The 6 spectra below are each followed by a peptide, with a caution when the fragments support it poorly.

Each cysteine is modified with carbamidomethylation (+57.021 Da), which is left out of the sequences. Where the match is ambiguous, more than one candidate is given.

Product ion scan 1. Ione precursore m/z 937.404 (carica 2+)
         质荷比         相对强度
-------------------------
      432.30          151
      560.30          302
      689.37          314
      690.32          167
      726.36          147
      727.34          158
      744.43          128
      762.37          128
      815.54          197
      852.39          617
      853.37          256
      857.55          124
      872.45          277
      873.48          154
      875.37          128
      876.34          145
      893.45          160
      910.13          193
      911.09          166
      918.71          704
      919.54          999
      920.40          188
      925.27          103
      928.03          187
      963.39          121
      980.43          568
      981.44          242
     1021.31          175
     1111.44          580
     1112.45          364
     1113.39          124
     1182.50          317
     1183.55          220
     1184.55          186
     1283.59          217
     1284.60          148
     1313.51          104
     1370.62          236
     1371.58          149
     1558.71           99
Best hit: NEASTSTAMQYEQEQR isolated at M+1
Certainty: 0.99
Modified residues: none; Intensity explained: 67%; Backbone bonds with an ion: 11 of 15; Order taken from the database: N1-E2, S4-T5, E14-R16
Peaks accounted for:
432.30: y3 +EQR
560.30: y4 +Q
689.37: y5 +E
852.39: y6 +Y
980.43: y7 +Q
1111.44: y8 +M
1182.50: y9 +A
1283.59: y10 +T
1370.62: y11 +S
1558.71: y13 +ST
815.54: y14++ +A
762.37: b8
893.45: b9 +M
1021.31: b10 +Q
1184.55: b11 +Y
1313.51: b12 +E
963.39: y7-NH3
727.34: y12-H2O++
875.37: b9-H2O
876.34: b9-NH3
928.03: parent-H2O++
690.32: y5 iso1
853.37: y6 iso1
981.44: y7 iso1
1112.45: y8 iso1
1183.55: y9 iso1
1284.60: y10 iso1
1371.58: y11 iso1

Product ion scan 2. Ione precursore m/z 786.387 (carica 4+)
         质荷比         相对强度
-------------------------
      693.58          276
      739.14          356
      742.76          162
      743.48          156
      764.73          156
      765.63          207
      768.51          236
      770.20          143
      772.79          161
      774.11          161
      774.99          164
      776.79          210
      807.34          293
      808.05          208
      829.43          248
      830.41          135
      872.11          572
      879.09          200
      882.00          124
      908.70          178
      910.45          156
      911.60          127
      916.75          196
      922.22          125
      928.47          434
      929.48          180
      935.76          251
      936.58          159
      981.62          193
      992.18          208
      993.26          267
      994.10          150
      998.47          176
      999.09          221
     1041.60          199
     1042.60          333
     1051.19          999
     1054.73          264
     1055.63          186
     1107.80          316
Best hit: LGTAEIEDVLDDQEEVAESAVVGYPHDIK isolated at M+1
Certainty: 0.90
Modified residues: none; Intensity explained: 40%; Backbone bonds with an ion: 5 of 28; Order taken from the database: L1-V9, D11-Q13, E15-V16, A17-K29
Peaks accounted for:
807.34: y15++
872.11: y16++ +E
1051.19: y19++ +DDQ
739.14: y20+++ +L
1041.60: b10
879.09: b16++
829.43: y7 or b8
910.45: b9-H2O or y8-H2O
928.47: y8 or b9
1107.80: y20++ or b21++

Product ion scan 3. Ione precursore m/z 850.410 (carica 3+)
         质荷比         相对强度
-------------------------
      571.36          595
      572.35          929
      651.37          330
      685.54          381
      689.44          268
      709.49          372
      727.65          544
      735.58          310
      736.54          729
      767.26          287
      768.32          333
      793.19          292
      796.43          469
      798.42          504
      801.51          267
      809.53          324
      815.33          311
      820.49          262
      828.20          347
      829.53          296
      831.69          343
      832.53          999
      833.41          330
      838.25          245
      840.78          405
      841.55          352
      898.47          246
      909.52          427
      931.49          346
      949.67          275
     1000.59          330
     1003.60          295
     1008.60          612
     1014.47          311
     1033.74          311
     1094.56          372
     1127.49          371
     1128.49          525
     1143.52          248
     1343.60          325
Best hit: VIAQELNYYPADMEIFSVTGCK isolated at M+1
Certainty: 0.60
Peaks accounted for:
651.37: y6
798.42: y7 +F
727.65: y13++
809.53: y14++ +Y
768.32: b7
931.49: b8 +Y
1094.56: b9 +Y
689.44: b12++ +PAD
949.67: b16++
1033.74: b18-H2O++

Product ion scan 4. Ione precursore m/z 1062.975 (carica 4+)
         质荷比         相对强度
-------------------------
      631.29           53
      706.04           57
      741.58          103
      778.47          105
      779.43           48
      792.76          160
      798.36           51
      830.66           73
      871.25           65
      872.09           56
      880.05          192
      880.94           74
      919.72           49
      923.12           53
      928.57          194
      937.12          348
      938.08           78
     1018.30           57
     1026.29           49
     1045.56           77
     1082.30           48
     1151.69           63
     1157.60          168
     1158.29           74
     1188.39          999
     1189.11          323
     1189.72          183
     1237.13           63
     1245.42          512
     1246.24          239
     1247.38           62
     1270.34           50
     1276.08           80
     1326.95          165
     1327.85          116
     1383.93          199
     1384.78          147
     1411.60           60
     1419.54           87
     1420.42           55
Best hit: GHVEPEEPQEDYANYNPDQNEEESSVNKN[Deamidated]GLSIADSLK isolated at M+2
Certainty: 0.55
Runners-up: GHVEPEEPQEDYANYNPDQN[Deamidated]EEESSVNKNGLSIADSLK isolated at M+2 (prob. 0.10); GHVEPEEPQEDYANYNPDQNEEESSVN[Deamidated]KNGLSIADSLK isolated at M+2 (prob. 0.10)
Peaks accounted for for the first candidate:
1188.39: y22++
792.76: y22+++
1245.42: y23++ +N
830.66: y23+++
1326.95: y24++ +Y
1383.93: y25++ +N
1419.54: y26++ +A
1157.60: y31+++
778.47: b7
706.04: b12++
741.58: b13++ +A
798.36: b14++ +N
880.05: b15++ +Y
937.12: b16++ +N
779.43: b7 iso1

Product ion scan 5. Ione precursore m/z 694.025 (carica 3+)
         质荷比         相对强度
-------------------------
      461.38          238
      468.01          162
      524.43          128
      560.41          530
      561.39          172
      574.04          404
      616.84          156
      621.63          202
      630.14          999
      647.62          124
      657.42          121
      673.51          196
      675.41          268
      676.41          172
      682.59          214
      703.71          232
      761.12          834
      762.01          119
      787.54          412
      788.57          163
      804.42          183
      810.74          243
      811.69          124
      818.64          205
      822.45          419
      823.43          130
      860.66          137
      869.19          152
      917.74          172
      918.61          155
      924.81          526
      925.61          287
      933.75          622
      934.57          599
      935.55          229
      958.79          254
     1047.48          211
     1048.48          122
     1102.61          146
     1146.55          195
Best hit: TLEDN[Deamidated]TFPQVFNIVNTVK
Certainty: 0.85
Modified residues: deamidation on N5; Intensity explained: 76%; Backbone bonds with an ion: 10 of 17; Order taken from the database: T1-L2, D4-T6, P8-Q9, N15-K18
Peaks accounted for:
461.38: y4
560.41: y5 +V
673.51: y6 +I
787.54: y7 +N
934.57: y8 +F
468.01: y8++
630.14: y11++ +PQV
703.71: y12++ +F
869.19: y15++ +DN[Deamidated]T
933.75: y16++ +E
675.41: b6
822.45: b7 +F
1047.48: b9 +PQ
524.43: b9++
1146.55: b10 +V
574.04: b10++
647.62: b11++ +F
761.12: b13++ +NI
810.74: b14++ +V
657.42: b6-H2O
804.42: b7-H2O
958.79: b17-H2O++
561.39: y5 iso1
788.57: y7 iso1
823.43: b7 iso1
935.55: y8 iso1
1048.48: b9 iso1

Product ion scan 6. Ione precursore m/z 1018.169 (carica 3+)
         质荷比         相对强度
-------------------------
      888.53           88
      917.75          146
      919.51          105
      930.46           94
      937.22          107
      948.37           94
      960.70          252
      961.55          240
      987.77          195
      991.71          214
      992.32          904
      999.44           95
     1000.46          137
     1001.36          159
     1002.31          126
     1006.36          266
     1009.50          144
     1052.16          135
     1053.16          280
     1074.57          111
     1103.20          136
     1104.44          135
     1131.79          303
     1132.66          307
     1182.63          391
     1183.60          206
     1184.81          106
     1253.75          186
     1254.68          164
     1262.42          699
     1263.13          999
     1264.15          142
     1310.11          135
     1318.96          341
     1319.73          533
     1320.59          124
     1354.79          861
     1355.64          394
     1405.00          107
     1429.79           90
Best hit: SSGIAICTGTGSTSWFYHINN[Deamidated]LPQQAIK
Certainty: 0.40
Runners-up: SSGIAICTGTGSTSWFYHIN[Deamidated]NLPQQAIK (prob. 0.25); SSGIAICTGTGSTSWFYHINNLPQ[Deamidated]QAIK (prob. 0.10); SSGIAICTGTGSTSWFYHINNLPQQ[Deamidated]AIK (prob. 0.10)
Species: Magallana gigas
Peaks accounted for for the first candidate:
1053.16: y18++
1131.79: y20++ +GT
1182.63: y21++ +T
1262.42: y22++ +C
1318.96: y23++ +I
1354.79: y24++ +A
948.37: b10
1009.50: y9-NH3
1074.57: b12-H2O
930.46: y15++ or b10-H2O

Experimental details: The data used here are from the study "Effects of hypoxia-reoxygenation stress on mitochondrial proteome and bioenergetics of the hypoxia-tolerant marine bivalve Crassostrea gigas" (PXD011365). The sample derives from Magallana gigas. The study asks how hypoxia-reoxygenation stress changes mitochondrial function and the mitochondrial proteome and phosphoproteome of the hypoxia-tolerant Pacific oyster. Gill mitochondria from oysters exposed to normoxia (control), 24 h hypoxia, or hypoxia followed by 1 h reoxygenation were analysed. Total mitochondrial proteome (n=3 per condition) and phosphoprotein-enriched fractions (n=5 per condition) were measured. Peptides were produced with trypsin as the protease. Fragment masses are of low resolution, good to about 0.5 m/z.